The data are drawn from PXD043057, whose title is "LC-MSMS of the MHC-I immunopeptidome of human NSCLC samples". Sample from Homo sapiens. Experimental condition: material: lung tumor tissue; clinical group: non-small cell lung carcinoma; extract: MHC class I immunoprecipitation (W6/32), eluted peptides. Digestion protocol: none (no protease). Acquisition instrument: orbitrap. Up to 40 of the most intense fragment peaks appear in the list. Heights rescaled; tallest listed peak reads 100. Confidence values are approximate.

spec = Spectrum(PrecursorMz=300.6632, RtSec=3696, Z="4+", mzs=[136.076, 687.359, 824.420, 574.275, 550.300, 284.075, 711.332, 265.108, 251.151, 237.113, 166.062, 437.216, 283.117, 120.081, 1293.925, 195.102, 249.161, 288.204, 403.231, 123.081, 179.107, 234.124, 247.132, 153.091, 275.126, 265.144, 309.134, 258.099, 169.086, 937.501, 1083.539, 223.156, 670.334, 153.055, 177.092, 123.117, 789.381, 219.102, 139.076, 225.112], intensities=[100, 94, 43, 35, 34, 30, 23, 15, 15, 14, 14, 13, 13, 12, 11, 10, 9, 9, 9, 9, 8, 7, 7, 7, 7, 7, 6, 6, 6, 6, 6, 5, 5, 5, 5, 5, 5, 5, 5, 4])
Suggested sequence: VYIHHFDRI
Posterior probability: 0.99
Intensity explained: 56%
Bonds covered: 6 of 8
Measured neutral mass: 1198.624 Da
Peaks accounted for: 120.081 [imm(F)], 136.076 [imm(Y)], 223.156 [internal IH-CO], 247.132 [internal HH-CO], 251.151 [internal IH], 275.126 [internal HH], 288.204 [y2], 403.231 [y3], 550.300 [y4], 670.334 [y5-NH3], 687.359 [y5], 824.420 [y6], 937.501 [y7], 1083.539 [y8-NH3]